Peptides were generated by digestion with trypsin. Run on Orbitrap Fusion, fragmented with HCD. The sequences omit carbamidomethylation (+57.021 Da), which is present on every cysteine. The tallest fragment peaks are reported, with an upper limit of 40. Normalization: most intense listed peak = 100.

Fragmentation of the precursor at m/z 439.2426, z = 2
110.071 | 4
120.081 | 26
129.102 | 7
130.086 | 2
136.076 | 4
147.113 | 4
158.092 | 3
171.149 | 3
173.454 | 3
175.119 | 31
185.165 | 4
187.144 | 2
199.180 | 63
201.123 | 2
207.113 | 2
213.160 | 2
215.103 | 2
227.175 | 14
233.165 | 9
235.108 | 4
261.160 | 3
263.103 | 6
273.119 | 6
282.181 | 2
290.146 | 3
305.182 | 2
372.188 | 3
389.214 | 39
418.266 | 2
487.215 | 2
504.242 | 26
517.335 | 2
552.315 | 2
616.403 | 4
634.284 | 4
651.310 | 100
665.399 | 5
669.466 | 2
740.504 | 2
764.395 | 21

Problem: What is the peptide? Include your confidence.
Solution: LLFDVDR
Confidence: 0.99

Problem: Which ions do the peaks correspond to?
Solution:
120.081,imm(F)
158.092,y1-17
175.119,y1
199.180,a2
215.103,internal DV
227.175,b2
233.165,internal LF-28
235.108,internal FD-28
261.160,internal LF
263.103,internal FD
273.119,y2-17
290.146,y2
372.188,y3-17
389.214,y3
487.215,y4-17
504.242,y4
634.284,y5-17
651.310,y5
764.395,y6

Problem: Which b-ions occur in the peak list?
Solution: b2.

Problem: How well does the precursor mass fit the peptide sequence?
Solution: The mass error is +0.1 ppm, as the calculated m/z is 439.2425.

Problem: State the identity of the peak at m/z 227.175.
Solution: The signal at m/z 227.175 corresponds to b2, namely the first 2 residues (LL), charge 1+.